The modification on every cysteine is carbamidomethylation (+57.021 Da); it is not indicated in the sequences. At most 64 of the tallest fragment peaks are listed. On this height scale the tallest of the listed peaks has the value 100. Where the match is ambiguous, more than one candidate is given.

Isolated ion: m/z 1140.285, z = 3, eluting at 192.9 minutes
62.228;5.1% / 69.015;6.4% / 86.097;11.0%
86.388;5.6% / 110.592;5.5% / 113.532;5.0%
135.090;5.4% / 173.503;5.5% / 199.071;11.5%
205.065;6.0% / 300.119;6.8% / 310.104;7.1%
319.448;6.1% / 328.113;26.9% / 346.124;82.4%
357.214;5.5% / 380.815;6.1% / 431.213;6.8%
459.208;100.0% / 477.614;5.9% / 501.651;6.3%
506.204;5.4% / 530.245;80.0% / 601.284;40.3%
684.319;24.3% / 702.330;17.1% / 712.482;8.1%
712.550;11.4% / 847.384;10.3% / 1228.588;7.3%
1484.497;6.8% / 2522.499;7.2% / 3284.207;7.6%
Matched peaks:
346.124,b3 +[Acetyl]-SSE
459.208,b4 +L
530.245,b5 +A
601.284,b6 +A
702.330,b7 +T
199.071,b2-H2O
328.113,b3-H2O
684.319,b7-H2O
847.384,b8-H2O
431.213,a4
357.214,internal DKI
86.097,immonium L/I
Suggested sequence: [Acetyl]-SSELAATYAALILADEGIEITGDKIVTLTQAAK, probability 60%

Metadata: Species of origin: Cryptococcus neoformans VNI. Conditions of this sample: strain: clinical isolate 2807 (VNI); material: cytoplasmic protein extract of yeast cells; medium: minimal medium. Protease for the digest: trypsin. Acquired on Q Exactive HF.